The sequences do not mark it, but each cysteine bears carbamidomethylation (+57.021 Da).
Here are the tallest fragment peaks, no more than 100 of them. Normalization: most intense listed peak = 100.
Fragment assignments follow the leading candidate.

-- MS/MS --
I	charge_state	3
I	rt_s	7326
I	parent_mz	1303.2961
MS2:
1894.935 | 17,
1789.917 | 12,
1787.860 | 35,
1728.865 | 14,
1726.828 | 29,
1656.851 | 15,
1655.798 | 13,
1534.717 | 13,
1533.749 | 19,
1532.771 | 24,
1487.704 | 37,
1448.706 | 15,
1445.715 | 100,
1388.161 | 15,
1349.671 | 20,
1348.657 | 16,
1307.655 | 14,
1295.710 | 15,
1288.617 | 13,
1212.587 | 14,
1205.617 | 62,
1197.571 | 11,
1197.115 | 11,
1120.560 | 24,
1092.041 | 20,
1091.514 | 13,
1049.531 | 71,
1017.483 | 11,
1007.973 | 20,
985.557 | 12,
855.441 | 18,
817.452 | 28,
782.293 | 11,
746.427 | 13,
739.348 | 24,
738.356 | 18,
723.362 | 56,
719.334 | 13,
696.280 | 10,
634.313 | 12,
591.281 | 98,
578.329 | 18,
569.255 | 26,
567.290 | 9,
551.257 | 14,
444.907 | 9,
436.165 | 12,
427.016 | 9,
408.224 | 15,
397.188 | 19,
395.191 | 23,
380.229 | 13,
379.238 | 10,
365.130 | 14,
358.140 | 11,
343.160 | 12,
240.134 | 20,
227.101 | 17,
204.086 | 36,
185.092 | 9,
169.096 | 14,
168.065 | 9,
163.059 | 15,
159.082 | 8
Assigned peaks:
591.28 y(5)
738.36 y(6) +F
1049.53 y(9) +PTL
1120.56 y(10) +A
1348.66 y(12) +PM
1445.72 y(13) +P
723.36 y(13) 2+
1532.77 y(14) +S
1787.86 y(17) +PSA
1091.51 y(21) 2+
1656.85 y(33) 2+
365.13 b(3) +GCF
436.17 b(4) +A
782.29 b(7) +CVS
1288.62 b(12)
1487.70 b(14) +QA
1655.80 b(16) +PA
1726.83 b(17) +A
1894.94 b(19) +PA
169.10 int. PA
185.09 int. PS
227.10 int. PE
240.13 int. APA
343.16 int. PSAS
358.14 int. PME
395.19 int. PAPE
397.19 int. PPMA
408.22 int. PAAPA
569.26 int. PEPSAS
578.33 int. PPALQA
1349.67 y(12) iso1
ID: GCFACVSKPPALQAPAAPAPEPSASPPMAPTLFPMESK
Posterior probability: 0.90
Modifications: only the fixed ones
Calculated monoisotopic mass: 3906.8817 Da
Precursor mass error: -3.9 ppm
Intensity explained: 61%
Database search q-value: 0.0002
Source protein: Interferon-induced transmembrane protein 10 (IFITM10, A6NMD0)

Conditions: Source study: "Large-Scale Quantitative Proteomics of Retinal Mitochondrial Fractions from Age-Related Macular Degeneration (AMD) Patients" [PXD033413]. The sample was obtained from Homo sapiens. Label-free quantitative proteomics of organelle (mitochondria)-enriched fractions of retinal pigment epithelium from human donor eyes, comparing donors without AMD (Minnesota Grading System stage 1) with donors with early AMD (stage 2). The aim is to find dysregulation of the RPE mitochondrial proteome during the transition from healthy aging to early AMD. Experimental condition: material: retinal pigment epithelium, organelle-enriched fraction; clinical group: no AMD (Minnesota Grading System stage 1). Proteins were proteolysed with trypsin. The data come from Orbitrap Fusion Lumos.